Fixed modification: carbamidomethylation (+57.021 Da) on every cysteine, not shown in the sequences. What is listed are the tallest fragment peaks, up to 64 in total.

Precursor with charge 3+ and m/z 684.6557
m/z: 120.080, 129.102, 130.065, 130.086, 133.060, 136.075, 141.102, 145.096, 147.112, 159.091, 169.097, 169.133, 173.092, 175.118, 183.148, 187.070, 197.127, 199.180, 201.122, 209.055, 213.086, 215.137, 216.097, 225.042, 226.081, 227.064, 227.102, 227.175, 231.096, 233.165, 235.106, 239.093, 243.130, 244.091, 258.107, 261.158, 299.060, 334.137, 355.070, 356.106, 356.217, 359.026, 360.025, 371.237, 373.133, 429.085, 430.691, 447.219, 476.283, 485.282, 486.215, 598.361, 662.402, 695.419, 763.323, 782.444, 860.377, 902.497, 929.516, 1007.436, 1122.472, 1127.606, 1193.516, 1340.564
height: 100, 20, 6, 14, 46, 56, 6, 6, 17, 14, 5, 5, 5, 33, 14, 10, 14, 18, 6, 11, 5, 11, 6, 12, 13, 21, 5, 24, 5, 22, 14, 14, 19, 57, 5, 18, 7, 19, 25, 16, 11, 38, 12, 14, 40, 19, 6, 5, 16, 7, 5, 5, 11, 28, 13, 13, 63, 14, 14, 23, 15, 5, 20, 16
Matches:
1. DQELILFADFPCQYHR (99%)
Molecular formula: C93H134N24O27S; Calculated mass: 2050.9571 Da; Error: -5.8 ppm; Backbone bonds with an ion: 10 of 15; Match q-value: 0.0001; Taxon: Mus musculus
Peaks accounted for:
immonium F	120.080
immonium Y	136.075
y1+	175.118
internal AD	187.070
internal LI-CO	199.180
internal EL-CO	215.137
a2+	216.097
b2-H2O+	226.081
b2-NH3+	227.064
internal LI	227.175
internal LF-CO	233.165
internal EL	243.130
b2+	244.091
internal QE	258.107
internal LF	261.158
internal FAD	334.137
b3-NH3+	356.106
internal ELI	356.217
b3+	373.133
y6++	430.691
internal LFAD	447.219
b4+	486.215
y5+	763.323
y6+	860.377
y7+	1007.436
y8+	1122.472
y9+	1193.516
y10+	1340.564

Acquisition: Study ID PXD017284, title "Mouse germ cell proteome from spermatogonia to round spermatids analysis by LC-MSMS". The sample material stems from Mus musculus. Digested with trypsin. MS/MS on Q Exactive HF, fragmentation by HCD.